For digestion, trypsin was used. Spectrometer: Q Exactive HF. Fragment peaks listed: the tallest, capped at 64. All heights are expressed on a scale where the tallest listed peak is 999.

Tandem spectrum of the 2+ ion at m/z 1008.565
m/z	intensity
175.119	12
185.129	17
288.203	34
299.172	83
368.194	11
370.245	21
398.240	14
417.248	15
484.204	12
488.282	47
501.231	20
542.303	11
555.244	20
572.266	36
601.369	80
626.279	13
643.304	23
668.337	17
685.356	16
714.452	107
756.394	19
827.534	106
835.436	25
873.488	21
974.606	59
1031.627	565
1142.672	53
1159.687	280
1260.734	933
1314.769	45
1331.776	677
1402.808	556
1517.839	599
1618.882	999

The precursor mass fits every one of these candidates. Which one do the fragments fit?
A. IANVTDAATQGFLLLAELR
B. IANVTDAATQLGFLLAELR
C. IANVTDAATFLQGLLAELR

IANVTDAATQGFLLLAELR, candidate A. Matched b and y ion counts: 20 for A, 18 for B and 17 for C.

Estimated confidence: 0.99
Annotated peaks:
y1+	175.119
b2+	185.129
y2+	288.203
b3+	299.172
a4+	370.245
b4+	398.240
y3+	417.248
y4+	488.282
y5+	601.369
b7+	685.356
y6+	714.452
b8+	756.394
y7+	827.534
y8+	974.606
y9+	1031.627
y10+	1159.687
y11+	1260.734
y12+	1331.776
y13+	1402.808
y14+	1517.839
y15+	1618.882